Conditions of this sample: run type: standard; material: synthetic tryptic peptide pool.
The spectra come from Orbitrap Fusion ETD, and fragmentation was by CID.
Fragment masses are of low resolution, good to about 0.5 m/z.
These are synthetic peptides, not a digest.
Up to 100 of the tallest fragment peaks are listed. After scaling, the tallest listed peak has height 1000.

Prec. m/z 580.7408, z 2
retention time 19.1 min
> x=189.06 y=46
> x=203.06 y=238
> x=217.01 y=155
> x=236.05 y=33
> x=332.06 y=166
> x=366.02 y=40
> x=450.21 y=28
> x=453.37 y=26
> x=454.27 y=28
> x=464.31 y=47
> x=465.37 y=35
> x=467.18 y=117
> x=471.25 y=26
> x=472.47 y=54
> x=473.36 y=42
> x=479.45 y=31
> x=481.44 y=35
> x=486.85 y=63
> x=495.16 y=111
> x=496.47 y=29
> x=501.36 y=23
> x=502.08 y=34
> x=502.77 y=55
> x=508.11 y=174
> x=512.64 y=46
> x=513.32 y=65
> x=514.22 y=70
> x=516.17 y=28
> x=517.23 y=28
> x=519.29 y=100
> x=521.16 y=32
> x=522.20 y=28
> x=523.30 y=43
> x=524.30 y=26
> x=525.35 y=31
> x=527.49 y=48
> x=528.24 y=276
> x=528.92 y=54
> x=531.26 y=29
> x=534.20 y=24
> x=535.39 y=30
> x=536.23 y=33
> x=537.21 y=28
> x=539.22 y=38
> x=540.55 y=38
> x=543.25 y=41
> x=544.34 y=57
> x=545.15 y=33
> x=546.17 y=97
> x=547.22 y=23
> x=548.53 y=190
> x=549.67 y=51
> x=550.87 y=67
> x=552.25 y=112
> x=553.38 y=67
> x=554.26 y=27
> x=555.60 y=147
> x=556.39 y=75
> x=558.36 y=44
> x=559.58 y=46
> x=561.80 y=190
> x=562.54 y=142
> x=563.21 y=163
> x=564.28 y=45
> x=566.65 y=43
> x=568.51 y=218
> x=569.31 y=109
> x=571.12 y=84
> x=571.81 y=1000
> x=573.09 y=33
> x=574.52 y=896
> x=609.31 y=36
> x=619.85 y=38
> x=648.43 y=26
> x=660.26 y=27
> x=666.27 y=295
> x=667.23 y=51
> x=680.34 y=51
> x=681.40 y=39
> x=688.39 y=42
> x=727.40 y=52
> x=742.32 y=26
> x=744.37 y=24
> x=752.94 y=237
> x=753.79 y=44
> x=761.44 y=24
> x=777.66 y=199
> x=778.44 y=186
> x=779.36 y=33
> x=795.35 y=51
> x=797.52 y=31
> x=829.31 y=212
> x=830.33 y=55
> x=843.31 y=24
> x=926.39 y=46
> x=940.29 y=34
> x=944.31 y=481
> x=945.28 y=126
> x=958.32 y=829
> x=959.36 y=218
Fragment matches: 203.06 -> y2 +PS, 609.31 -> y5 +KDY, 666.27 -> y6 +G, 829.31 -> y7 +Y, 944.31 -> y8 +D, 217.01 -> b2 +SE, 332.06 -> b3 +D, 495.16 -> b4 +Y, 552.25 -> b5 +G, 680.34 -> b6 +K, 795.35 -> b7 +D, 958.32 -> b8 +Y, 926.39 -> y8-H2O, 534.20 -> b5-H2O, 940.29 -> b8-H2O, 189.06 -> a2, 467.18 -> a4, 528.24 -> b9++ or y9-H2O++, 571.81 -> precursor-H2O++, 667.23 -> y6 13C, 830.33 -> y7 13C, 945.28 -> y8 13C, 959.36 -> b8 13C
Candidates, best first:
- SEDYGKDYPS, 0.99
Modifications: none
Formula: C50H69N11O21
Precursor error: +0.1 ppm
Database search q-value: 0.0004
Specificity: one end was not made by the enzyme
Order not fixed by the main ion series: S1-E2, P9-S10